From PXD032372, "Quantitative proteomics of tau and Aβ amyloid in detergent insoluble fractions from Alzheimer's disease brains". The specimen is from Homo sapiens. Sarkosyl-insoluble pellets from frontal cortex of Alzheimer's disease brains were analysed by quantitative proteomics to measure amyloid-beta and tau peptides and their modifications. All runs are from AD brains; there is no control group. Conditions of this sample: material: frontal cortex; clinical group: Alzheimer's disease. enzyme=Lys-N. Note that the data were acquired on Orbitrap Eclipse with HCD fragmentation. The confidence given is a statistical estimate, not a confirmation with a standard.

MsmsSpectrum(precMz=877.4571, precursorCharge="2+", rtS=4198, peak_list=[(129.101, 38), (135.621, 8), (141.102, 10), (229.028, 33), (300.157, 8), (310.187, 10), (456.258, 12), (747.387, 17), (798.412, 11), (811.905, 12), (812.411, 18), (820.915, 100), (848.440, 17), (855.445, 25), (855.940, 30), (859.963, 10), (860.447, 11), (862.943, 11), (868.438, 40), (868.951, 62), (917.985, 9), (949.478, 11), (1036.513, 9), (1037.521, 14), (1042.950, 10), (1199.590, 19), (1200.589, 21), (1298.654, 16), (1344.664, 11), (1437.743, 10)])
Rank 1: [Acetyl]-SGLRVYSTSVTGSREI [99%]
Calculated mass: 1752.9006 Da
Matched intensity: 44%
Cleavages seen: 8 of 15
Taxon: Homo sapiens
What each peak is: b3 = 300.157, b4 = 456.258, b14²⁺ = 747.387, b15²⁺ = 811.905, b15²⁺ M+1 = 812.411, y8 = 848.440, prec-H2O²⁺ = 868.438, prec-NH3²⁺ = 868.951, y9 = 949.478, y10 = 1036.513, y11 = 1199.590, y11 M+1 = 1200.589, y12 = 1298.654, y13-NH3 = 1437.743